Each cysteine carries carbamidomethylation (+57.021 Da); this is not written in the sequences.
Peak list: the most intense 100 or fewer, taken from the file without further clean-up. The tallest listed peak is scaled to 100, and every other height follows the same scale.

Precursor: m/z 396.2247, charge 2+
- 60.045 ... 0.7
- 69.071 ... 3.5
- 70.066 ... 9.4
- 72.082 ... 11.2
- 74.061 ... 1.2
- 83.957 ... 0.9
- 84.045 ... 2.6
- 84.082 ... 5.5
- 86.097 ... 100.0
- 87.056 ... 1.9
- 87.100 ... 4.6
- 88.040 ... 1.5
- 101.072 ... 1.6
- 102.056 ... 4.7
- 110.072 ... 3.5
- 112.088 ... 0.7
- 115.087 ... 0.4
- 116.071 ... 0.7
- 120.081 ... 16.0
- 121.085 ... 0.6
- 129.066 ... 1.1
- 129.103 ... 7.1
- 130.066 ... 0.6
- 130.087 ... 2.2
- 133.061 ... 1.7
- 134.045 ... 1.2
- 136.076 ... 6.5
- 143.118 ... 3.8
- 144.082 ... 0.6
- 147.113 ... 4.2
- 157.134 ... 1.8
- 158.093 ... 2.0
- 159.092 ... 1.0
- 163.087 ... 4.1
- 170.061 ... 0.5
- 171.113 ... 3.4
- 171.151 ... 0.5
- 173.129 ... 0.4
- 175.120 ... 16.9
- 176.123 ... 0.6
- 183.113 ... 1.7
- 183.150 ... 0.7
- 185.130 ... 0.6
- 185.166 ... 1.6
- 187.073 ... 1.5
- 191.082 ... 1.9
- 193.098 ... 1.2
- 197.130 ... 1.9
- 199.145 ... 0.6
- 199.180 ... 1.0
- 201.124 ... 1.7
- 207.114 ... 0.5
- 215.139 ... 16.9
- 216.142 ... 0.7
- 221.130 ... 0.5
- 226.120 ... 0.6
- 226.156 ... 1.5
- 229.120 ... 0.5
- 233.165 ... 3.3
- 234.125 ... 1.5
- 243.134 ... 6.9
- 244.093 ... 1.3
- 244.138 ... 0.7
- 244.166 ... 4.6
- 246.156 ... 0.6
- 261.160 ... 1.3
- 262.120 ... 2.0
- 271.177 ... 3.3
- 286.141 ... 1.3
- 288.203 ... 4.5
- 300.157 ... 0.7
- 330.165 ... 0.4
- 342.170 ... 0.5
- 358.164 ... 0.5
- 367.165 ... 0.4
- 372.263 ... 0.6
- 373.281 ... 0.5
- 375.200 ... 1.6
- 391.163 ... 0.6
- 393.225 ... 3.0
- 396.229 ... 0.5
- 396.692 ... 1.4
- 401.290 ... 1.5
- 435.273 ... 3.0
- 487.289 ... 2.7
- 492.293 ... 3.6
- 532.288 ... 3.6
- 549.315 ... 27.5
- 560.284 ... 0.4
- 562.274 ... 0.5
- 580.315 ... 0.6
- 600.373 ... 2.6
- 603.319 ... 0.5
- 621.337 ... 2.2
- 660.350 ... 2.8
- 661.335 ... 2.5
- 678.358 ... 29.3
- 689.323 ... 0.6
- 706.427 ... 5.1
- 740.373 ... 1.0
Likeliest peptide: LADGLFR
Estimated confidence: tentative, 55%
Alternatives: AVEGFLR - speculative, 5%
Annotated peaks (first sequence):
- 86.097: immonium L/I
- 87.100: immonium L/I isotope
- 88.040: immonium D
- 112.088: immonium R-NH3
- 120.081: immonium F
- 121.085: immonium F isotope
- 143.118: int GL-CO
- 157.134: a2
- 158.093: y1-NH3
- 171.113: int GL
- 175.120: y1
- 176.123: y1 isotope
- 185.130: b2
- 187.073: int AD
- 233.165: int LF-CO
- 244.093: int ADG
- 261.160: int LF
- 286.141: int DGL
- 300.157: b3
- 435.273: y3
- 492.293: y4
- 660.350: y6-H2O
- 661.335: y6-NH3
- 678.358: y6

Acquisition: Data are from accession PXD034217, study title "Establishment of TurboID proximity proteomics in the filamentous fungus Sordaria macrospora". The sample under study is from Sordaria macrospora. Conditions of this sample: material: mycelium; medium: Sordaria Westergaard's medium with 50 nM biotin and 40 mg/L arginine; time: 4 days growth; treatment: biotin boost 10 µM, 30 min; extract: biotin affinity purification (Strep-Tactin). The peptides come from proteins digested with trypsin. MS used: Q Exactive HF. Peaks come from MaxQuant's processed lists, in which most multiply charged fragments are given as 1+.